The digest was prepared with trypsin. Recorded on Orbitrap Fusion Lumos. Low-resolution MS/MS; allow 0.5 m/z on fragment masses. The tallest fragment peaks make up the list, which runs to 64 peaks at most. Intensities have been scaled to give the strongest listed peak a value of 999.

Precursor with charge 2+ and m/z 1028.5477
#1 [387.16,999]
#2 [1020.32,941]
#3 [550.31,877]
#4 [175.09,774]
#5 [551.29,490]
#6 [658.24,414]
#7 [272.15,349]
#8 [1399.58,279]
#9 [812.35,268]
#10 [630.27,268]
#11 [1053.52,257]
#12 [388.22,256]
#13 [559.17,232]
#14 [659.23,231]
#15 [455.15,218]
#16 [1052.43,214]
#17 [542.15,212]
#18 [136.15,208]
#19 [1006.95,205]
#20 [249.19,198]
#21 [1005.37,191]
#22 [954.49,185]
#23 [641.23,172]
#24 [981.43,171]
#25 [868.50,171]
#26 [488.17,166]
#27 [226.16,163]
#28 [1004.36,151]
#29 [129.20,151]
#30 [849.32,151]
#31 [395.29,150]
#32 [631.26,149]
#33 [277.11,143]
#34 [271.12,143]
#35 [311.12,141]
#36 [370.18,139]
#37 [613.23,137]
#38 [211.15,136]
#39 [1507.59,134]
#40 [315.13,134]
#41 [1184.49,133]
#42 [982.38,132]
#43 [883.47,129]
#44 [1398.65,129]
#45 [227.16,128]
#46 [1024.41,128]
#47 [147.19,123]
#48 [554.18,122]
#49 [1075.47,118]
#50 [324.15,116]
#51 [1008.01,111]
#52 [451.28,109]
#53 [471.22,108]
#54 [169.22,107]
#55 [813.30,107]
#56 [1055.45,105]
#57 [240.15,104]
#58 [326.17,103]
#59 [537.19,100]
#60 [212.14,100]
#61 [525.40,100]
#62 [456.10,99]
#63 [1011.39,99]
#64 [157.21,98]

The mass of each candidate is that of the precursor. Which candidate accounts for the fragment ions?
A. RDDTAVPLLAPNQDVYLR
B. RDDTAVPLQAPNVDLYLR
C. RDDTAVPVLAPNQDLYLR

A: RDDTAVPLLAPNQDVYLR. Per candidate, the matched b and y ions number 14 for A, 9 for B and 8 for C.

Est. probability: 99%
Assignments: 387.16 -> b3; 1020.32 -> parent-NH3++; 550.31 -> y4; 175.09 -> y1; 658.24 -> b6; 272.15 -> b2; 630.27 -> a6; 388.22 -> b3 isotope; 559.17 -> b5; 659.23 -> b6 isotope; 1052.43 -> b10; 542.15 -> b5-NH3; 136.15 -> imm. Y; 641.23 -> b6-NH3; 981.43 -> b9; 868.50 -> b8; 488.17 -> b4; 1004.36 -> y8; 129.20 -> a1; 271.12 -> y2-NH3; 370.18 -> b3-NH3; 982.38 -> b9 isotope; 1398.65 -> y12; 1075.47 -> y9; 451.28 -> y3; 471.22 -> b4-NH3